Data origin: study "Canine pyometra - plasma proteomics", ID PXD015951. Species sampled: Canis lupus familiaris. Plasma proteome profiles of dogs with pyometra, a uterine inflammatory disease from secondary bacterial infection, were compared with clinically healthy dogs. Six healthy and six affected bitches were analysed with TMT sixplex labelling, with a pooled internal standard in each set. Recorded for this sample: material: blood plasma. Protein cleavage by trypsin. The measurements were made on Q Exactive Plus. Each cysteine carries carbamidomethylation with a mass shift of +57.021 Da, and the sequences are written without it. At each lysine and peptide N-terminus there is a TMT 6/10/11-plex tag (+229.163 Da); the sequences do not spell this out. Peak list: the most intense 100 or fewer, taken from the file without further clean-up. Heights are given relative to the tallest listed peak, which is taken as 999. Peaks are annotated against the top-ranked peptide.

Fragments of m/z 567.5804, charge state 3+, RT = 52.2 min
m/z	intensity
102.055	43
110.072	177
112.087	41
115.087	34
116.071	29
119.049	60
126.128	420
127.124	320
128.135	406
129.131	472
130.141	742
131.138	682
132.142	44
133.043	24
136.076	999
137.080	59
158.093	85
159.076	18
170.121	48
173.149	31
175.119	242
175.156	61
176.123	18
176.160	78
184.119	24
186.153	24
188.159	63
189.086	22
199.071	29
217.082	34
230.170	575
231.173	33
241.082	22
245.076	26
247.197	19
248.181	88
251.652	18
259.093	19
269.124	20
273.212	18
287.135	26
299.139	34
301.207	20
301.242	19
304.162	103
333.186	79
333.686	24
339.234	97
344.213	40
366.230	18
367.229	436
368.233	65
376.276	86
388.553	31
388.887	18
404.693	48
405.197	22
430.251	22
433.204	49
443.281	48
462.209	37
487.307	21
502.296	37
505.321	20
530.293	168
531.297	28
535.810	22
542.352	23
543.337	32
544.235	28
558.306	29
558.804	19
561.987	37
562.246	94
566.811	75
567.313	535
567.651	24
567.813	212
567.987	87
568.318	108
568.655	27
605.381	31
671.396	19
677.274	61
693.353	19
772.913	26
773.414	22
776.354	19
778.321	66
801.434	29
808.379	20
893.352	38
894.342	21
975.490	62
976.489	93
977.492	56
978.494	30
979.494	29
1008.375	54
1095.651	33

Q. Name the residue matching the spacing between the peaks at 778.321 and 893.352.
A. Taking the difference yields 115.031, in agreement with aspartate (D), residue mass 115.027.

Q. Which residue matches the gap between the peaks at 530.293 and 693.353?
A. A difference of 163.060 is observed; it matches tyrosine (Y), residue mass 163.063.

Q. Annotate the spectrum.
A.
175.119,y1 +R
304.162,y2 +E
433.204,y3 +E
562.246,y4 +E
677.274,y5 +D
778.321,y6 +T
893.352,y7 +D
1008.375,y8 +D
367.229,b1 +H
184.119,b1²⁺
530.293,b2 +Y
693.353,b3 +Y
808.379,b4 +D
404.693,b4²⁺
462.209,b5²⁺ +D
158.093,y1-NH3
287.135,y2-NH3
544.235,y4-H2O
339.234,a1
502.296,a2
189.086,internal DT-CO
199.071,internal DT-H2O
217.082,internal DT
241.082,internal EE-H2O
245.076,internal DE
259.093,internal EE
102.055,immonium E
110.072,immonium H
112.087,immonium R-NH3
136.076,immonium Y
230.170,tag ion
126.128,reporter
127.124,reporter
128.135,reporter
129.131,reporter
130.141,reporter
131.138,reporter
132.142,reporter isotope
137.080,immonium Y isotope
176.123,y1 isotope
231.173,tag ion isotope
368.233,b1 isotope
405.197,b4²⁺ isotope
531.297,b2 isotope

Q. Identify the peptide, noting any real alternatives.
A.
1) HYYDDTDEEER	confident, 99%

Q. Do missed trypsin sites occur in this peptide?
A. No.